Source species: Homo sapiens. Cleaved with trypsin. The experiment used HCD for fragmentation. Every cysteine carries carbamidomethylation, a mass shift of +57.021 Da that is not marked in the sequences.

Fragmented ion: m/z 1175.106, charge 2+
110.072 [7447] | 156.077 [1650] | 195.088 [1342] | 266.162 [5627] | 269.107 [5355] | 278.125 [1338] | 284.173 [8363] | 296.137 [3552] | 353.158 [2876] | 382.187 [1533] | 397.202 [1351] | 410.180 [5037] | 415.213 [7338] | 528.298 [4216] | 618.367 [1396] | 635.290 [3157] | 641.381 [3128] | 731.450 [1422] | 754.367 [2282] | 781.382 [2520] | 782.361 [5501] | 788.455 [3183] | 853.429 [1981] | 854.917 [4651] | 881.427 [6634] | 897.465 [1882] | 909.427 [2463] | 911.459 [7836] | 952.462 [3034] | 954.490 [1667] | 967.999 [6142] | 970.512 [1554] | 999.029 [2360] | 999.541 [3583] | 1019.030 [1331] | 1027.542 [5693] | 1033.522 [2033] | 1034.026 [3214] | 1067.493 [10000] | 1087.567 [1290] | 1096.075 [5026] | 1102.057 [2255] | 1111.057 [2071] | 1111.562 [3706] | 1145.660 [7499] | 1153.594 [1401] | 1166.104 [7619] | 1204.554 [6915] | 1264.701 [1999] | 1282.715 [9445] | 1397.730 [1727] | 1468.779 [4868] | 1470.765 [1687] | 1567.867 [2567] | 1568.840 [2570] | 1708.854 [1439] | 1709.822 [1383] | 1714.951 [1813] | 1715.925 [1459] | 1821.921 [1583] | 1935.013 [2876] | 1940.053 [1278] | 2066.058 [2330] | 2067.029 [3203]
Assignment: TGHGGPQFVADHPFLFLIMHK
Estimated confidence: high, 99%
Alternatives: none
Modified residues: none | Theoretical neutral mass: 2348.1888 Da | Matched intensity: 85% | Protein match: Plasminogen activator inhibitor 2 (SERPINB2, P05120) | Protein positions: 381-401 | Species: Homo sapiens | Neutral mass: 2348.197 Da
Marked peaks: imm. H at 110.072, int. GH at 195.088, y2-H2O at 266.162, int. MH at 269.107, b3-H2O at 278.125, y2 at 284.173, b3 at 296.137, b4 at 353.158, a5 at 382.187, y3-H2O at 397.202, b5 at 410.180, y3 at 415.213, y4 at 528.298, int. PFLFL at 618.367, b7 at 635.290, y5 at 641.381, int. PFLFLI at 731.450, a8 at 754.367, b15++ at 781.382, b8 at 782.361, y6 at 788.455, a9 at 853.429, b16++ at 854.917, b9 at 881.427, b17++ at 911.459, b10 at 952.462, b18++ at 967.999, y16++ at 970.512, y17++ at 999.029, y18-NH3++ at 1019.030, y18++ at 1027.542, b19++ at 1033.522, b19++ isotope at 1034.026, b11 at 1067.493, y19-NH3++ at 1087.567, y19++ at 1096.075, b20++ at 1102.057, y9 at 1145.660, parent-H2O++ at 1166.104, b12 at 1204.554, y10 at 1282.715, y11 at 1397.730, y12 at 1468.779, y13 at 1567.867, b17 at 1821.921, b18 at 1935.013, y16 at 1940.053, b19 at 2066.058